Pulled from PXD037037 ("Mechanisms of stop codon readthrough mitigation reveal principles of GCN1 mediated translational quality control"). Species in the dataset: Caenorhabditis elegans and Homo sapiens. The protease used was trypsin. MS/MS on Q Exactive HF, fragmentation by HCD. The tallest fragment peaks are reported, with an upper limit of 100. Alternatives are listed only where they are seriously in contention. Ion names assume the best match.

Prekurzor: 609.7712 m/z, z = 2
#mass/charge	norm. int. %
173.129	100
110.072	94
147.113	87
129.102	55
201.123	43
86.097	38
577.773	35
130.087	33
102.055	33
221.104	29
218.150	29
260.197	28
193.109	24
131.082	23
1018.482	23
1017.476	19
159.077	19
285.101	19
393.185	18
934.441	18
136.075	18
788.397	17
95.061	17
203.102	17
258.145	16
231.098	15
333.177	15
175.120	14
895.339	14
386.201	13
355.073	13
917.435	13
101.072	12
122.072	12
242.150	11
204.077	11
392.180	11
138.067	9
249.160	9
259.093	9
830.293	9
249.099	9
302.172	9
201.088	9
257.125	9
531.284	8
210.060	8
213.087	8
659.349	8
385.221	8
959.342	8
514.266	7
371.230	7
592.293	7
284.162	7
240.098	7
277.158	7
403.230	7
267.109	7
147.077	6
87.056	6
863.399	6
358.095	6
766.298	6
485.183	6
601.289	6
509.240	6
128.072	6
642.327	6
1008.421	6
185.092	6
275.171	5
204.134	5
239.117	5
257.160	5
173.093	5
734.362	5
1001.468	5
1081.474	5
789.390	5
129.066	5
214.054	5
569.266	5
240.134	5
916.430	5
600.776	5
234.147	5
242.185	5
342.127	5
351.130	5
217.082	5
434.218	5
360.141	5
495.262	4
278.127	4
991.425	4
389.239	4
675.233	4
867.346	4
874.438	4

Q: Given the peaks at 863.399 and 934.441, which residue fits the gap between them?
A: The distance between the peaks is 71.042, which fits the residue mass of alanine (A), 71.037.

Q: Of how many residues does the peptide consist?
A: Peptide length = 10 residues.

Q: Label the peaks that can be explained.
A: 147.113 [y1 +K], 260.197 [y2 +L], 389.239 [y3 +E], 734.362 [y6 +SEE], 863.399 [y7 +E], 934.441 [y8 +A], 1081.474 [y9 +M[Oxidation]], 285.101 [b2 +HM[Oxidation]], 485.183 [b4 +AE], 351.130 [b6++ +SE], 830.293 [b7 +E], 959.342 [b8 +E], 129.102 [y1-H2O], 130.087 [y1-NH3], 242.185 [y2-H2O], 371.230 [y3-H2O], 916.430 [y8-H2O], 1017.476 [y9-CH4SO], 221.104 [b2-CH4SO], 342.127 [b6-H2O++], 766.298 [b7-CH4SO], 895.339 [b8-CH4SO], 577.773 [prec-CH4SO++], 86.097 [Imm-L/I], 102.055 [Imm-E], 110.072 [Imm-H], 1018.482 [y9-CH4SO 13C]

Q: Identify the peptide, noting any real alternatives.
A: HM[Oxidation]AESEEELK (prob. 99%)